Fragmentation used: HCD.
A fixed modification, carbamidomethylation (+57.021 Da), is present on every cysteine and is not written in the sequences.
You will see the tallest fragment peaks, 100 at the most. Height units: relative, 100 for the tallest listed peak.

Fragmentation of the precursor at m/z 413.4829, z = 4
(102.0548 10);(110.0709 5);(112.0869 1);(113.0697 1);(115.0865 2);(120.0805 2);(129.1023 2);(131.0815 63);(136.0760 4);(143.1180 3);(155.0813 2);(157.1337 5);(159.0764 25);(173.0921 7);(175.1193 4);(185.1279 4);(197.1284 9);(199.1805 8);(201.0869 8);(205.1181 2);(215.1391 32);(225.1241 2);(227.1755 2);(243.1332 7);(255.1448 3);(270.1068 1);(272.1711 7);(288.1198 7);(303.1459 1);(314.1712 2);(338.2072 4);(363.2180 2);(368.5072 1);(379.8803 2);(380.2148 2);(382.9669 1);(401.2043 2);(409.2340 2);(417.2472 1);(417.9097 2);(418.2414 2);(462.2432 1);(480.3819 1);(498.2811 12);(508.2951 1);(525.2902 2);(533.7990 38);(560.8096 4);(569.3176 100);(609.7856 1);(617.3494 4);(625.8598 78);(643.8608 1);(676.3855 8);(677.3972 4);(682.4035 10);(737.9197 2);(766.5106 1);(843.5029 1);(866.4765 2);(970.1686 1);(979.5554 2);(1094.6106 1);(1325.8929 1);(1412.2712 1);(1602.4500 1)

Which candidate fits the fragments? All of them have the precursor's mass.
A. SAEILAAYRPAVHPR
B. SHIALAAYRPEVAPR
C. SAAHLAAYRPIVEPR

Choose A, SAEILAAYRPAVHPR. Series b and y, matched ions: 15 for A, 2 for B and 5 for C.

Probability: 99%
Assignments:
* 175.1193 = y1
* 272.1711 = y2
* 409.2340 = y3
* 205.1181 = y3²⁺
* 508.2951 = y4
* 676.3855 = y6
* 498.2811 = y8²⁺
* 533.7990 = y9²⁺
* 569.3176 = y10²⁺
* 379.8803 = y10³⁺
* 625.8598 = y11²⁺
* 682.4035 = y12²⁺
* 159.0764 = b2
* 288.1198 = b3
* 401.2043 = b4
* 255.1448 = y2-NH3
* 525.2902 = y9-NH3²⁺
* 560.8096 = y10-NH3²⁺
* 617.3494 = y11-NH3²⁺
* 737.9197 = y13-H2O²⁺
* 270.1068 = b3-H2O
* 131.0815 = a2
* 157.1337 = internal LA-CO
* 173.0921 = internal AE-CO
* 185.1279 = internal LA
* 199.1805 = internal IL-CO
* 201.0869 = internal AE
* 215.1391 = internal EI-CO
* 225.1241 = internal EI-H2O
* 227.1755 = internal IL
* 243.1332 = internal EI
* 314.1712 = internal AEI
* 462.2432 = internal AAYR
* 102.0548 = imm. E
* 110.0709 = imm. H
* 112.0869 = imm. R-NH3
* 136.0760 = imm. Y
* 380.2148 = y10³⁺+i